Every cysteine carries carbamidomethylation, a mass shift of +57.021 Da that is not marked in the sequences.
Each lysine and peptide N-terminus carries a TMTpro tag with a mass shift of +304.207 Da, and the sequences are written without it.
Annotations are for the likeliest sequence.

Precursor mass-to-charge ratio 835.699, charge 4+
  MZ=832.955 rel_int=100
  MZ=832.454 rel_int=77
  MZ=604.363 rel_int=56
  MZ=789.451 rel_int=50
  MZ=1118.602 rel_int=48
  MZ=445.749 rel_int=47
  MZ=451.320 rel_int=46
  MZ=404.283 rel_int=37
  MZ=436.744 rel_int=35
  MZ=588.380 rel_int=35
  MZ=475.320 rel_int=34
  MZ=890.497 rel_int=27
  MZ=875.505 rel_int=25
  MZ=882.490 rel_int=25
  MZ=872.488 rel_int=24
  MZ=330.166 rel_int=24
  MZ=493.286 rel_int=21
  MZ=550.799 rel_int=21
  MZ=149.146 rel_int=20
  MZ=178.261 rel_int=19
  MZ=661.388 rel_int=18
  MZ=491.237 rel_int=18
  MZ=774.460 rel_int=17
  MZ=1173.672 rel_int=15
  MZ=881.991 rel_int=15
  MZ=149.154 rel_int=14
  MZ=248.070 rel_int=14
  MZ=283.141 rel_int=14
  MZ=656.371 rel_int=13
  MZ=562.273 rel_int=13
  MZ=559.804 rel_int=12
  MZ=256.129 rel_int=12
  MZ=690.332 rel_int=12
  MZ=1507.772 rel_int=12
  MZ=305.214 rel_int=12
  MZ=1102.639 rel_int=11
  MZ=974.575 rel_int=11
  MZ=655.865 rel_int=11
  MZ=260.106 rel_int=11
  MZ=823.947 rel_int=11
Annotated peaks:
  451.32 y1
  588.38 y2
  774.46 y3
  875.51 y4
  974.58 y5
  1102.64 y6
  1173.67 y7
  655.87 y8²⁺
  832.45 y12²⁺
  881.99 y13²⁺
  404.28 b1
  475.32 b2
  604.36 b3
  661.39 b4
  789.45 b5
  890.50 b6
  1118.60 b8
  823.95 y12-NH3²⁺
  872.49 b6-H2O
  248.07 int SC
  260.11 int CV
  283.14 int PGQ
  330.17 int TLD
  491.24 int PGQAH
  562.27 int PGQAHA
  305.21 whole tag
  656.37 y8²⁺ 13C
  832.96 y12²⁺ 13C
  882.49 y13²⁺ 13C
Candidates:
  VAEGQTLDLSCVVPGQAHAQVTWHK: 99%
Modifications: only the fixed ones
Formula: C135[13C]14H237N37[15N]4O43S
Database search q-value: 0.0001
Species: Mus musculus
Order not shown by the fragments: L7-D8, L9-V12, P14-A17

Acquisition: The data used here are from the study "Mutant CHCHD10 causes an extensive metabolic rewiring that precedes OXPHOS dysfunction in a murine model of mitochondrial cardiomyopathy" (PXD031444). Sample from Mus musculus. Proteins were subjected to digestion with trypsin. MS/MS on Orbitrap Fusion Lumos, fragmentation by HCD.